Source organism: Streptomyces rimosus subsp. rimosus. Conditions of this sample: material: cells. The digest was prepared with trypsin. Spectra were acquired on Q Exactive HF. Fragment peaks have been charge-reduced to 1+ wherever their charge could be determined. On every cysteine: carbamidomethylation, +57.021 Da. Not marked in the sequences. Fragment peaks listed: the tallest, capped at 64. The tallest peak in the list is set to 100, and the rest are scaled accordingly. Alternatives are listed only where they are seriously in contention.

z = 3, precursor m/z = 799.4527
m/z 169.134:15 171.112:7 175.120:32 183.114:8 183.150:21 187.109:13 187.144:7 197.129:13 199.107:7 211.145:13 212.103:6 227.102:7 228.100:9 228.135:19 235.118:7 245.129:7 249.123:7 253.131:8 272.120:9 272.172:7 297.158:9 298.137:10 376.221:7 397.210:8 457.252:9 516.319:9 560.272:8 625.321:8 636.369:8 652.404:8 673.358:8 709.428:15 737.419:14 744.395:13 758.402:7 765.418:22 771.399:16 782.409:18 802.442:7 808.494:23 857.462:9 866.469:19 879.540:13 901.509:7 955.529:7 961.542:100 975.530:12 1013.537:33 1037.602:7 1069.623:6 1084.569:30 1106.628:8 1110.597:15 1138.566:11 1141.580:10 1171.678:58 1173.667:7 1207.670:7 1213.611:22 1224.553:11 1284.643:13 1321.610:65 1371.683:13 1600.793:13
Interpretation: KPEALLGVATGSTPLPVYEALAAK, 0.90
Modified residues: none; Monoisotopic mass: 2395.3363 Da; Mass error: +0.0 ppm; From protein: Glucosamine-6-phosphate deaminase (nagB, A0ABY3YYK0); Taxon: Streptomyces rimosus; Neutral mass: 2395.336 Da
Marked peaks: 228.135 [internal-GVA], 560.272 [internal-PVYEA], 652.404 [b6], 673.358 [internal-PVYEAL], 709.428 [b7], 765.418 [y7], 808.494 [b8], 879.540 [b9], 961.542 [y9], 1037.602 [b11], 1106.628 [b12-H2O], 1171.678 [y11], 1207.670 [b13-H2O]